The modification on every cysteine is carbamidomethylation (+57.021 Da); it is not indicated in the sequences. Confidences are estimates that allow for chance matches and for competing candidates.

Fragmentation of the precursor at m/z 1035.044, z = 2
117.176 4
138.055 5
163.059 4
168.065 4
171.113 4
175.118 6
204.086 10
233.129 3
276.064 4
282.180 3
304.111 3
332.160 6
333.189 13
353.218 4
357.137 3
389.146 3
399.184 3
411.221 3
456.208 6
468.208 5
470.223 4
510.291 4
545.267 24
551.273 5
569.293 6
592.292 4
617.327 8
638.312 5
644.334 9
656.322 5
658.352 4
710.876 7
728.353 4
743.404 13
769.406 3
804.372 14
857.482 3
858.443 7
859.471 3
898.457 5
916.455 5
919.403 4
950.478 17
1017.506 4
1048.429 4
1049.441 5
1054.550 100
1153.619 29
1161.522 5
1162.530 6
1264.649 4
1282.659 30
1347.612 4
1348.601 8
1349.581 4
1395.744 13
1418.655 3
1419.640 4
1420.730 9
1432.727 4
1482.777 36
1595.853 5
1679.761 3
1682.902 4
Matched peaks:
y1	175.12
y3	333.19
y5	545.27
y6	644.33
y7	743.40
y10	1054.55
y11	1153.62
y12	1282.66
y13	1395.74
y14	1482.78
y15	1595.85
y16	1682.90
b2	171.11
b9	916.46
y12-H2O	1264.65
b5-H2O	456.21
b6-H2O	569.29
b7-H2O	656.32
b8-H2O	769.41
b9-H2O	898.46
SES internal	304.11
VPDS internal	399.18
VPVD internal	411.22
PVDVV internal	510.29
Leading candidate: VASESISLEVPVDVVPDSAR
Chance of being right: 99%
Other possibilities: none
Intensity explained: 61%
Bond coverage: 13 of 19
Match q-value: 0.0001
Protein: Alpha-2-macroglobulin like 1 (A2ML1, F1MB32)
Residues: 928-947
Organism: Bos taurus
Precursor neutral mass: 2068.073 Da
Residues the ladder does not order: V1-A2, S3-E4, P11-D13, P16-D17, S18-A19
Likely interfering peptide: ICDPYAWLEDPDSEQTK (2+), giving b3 389.15, y5 592.29, y7 804.37, y8 919.40, y10 1161.52, y11 1347.61

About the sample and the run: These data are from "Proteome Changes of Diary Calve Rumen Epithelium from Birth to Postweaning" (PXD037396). Sample organism: Bos taurus. Conditions of this sample: strain: Holstein; material: rumen epithelium. Proteins were proteolysed with trypsin. The fragmentation method was HCD, and the measurements were made on Q Exactive HF.